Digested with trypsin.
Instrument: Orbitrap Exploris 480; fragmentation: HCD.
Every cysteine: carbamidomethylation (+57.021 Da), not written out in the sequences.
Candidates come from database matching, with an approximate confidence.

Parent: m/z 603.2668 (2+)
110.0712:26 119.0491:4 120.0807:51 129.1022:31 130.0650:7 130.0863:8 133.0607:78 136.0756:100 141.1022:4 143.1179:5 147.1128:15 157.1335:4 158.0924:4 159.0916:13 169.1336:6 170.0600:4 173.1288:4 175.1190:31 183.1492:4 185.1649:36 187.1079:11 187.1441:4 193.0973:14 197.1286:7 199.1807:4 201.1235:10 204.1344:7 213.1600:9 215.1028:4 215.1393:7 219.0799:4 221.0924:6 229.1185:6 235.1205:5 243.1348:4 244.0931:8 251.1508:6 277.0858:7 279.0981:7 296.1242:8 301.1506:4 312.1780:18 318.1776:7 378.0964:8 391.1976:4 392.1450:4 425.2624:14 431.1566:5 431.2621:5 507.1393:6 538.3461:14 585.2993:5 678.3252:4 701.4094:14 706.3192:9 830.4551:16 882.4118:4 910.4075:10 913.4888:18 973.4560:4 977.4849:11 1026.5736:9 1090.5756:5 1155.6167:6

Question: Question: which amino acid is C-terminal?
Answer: Asparagine, i.e. N.

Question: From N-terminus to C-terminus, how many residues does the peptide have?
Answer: 9 residues long.

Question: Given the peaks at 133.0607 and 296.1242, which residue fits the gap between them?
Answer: A residue mass of 163.0633, that of tyrosine (Y), matches the observed gap of 163.0635.

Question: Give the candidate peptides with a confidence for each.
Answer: KFDEWFGYN - 95%

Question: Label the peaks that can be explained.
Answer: Imm-Y at 136.08, y1 at 133.06, Imm-F at 120.08, Imm-W at 159.09, b7 at 910.41, b5 at 706.32, y2 at 296.12, y2-NH3 at 279.10, internal DEW at 431.16, a5 at 678.33, internal FDE at 392.15, b3 at 391.20, a7 at 882.41

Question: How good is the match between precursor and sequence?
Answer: Compared with the calculated m/z (603.2667), the error amounts to +0.1 ppm.

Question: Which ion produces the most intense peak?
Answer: The identity of the m/z 136.0756 peak is Imm-Y: the immonium ion of tyrosine.

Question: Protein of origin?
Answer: Reductive dehalogenase (GQ588_12210, A0A857DLM6), residues 513 to 521; it is shared, with other genes numbering 1.

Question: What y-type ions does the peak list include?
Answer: y1 and y2.